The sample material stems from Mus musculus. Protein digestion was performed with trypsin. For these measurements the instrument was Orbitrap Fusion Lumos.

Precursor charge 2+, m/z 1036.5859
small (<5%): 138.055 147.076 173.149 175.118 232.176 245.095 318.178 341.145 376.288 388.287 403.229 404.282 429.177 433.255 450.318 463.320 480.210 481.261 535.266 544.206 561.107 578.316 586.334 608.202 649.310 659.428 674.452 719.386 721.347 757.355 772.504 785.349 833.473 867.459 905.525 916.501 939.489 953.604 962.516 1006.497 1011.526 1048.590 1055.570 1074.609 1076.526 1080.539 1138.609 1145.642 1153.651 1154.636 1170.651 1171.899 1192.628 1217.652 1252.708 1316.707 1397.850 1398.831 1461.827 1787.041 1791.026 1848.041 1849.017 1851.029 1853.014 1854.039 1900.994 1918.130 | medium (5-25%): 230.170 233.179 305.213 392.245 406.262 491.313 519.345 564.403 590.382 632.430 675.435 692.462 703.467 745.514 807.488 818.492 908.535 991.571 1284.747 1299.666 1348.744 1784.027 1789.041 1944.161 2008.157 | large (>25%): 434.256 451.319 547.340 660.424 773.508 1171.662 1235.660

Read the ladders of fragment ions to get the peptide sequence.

Given a precursor m/z of 1036.5859 and a charge of 2+, the neutral mass equals 2071.157 Da.

y ions read from the C-terminal end; the starting point is water plus a proton (19.018):
y1 451.319: +432.301 = K(+304.21)
y2 564.403: +113.084 = L/I
y3 692.462: +128.059 = Q
y4 807.488: +115.026 = D
y5 908.535: +101.047 = T
y6 1055.570: +147.035 = M(+15.99)
y8 1299.666: +244.096 = a mass that would fit M(+15.99) + P
End of the y ladder to MH+: 772.50 = a gap of unknown composition

b ladder, read from the N-terminal end, beginning with a proton (1.007):
b1 434.256: +433.249 = E with the terminal +304.21
b2 547.340: +113.084 = L/I
b3 660.424: +113.084 = L/I
b4 773.508: +113.084 = L/I

From these steps alone: (tmtpro)-ELLL<gap 244.096>M(ox)TDQLK(tmtpro). Mass does not tell L from I, so L stands for either.

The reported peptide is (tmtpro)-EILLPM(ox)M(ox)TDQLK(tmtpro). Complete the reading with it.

The gap of 244.096 is PM(ox), calculated 244.088.
Its calculated mass is 2071.155 Da, and the precursor gives 2071.157.

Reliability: 99%
Assigned peaks: 245.095 -> PM(ox) internal; 305.213 -> whole tag; 406.262 -> a1; 434.256 -> b1; 451.319 -> y1; 519.345 -> a2; 547.340 -> b2; 564.403 -> y2; 608.202 -> PM(ox)M(ox)TD internal; 632.430 -> a3; 660.424 -> b3; 674.452 -> y3-H2O; 675.435 -> y3-NH3; 692.462 -> y3; 745.514 -> a4; 773.508 -> b4; 807.488 -> y4; 908.535 -> y5; 991.571 -> y6-CH4SO; 1055.570 -> y6; 1138.609 -> y7-CH4SO; 1235.660 -> y8-CH4SO; 1299.666 -> y8; 1316.707 -> b9-CH4SO; 1348.744 -> y9-CH4SO; 1461.827 -> y10-CH4SO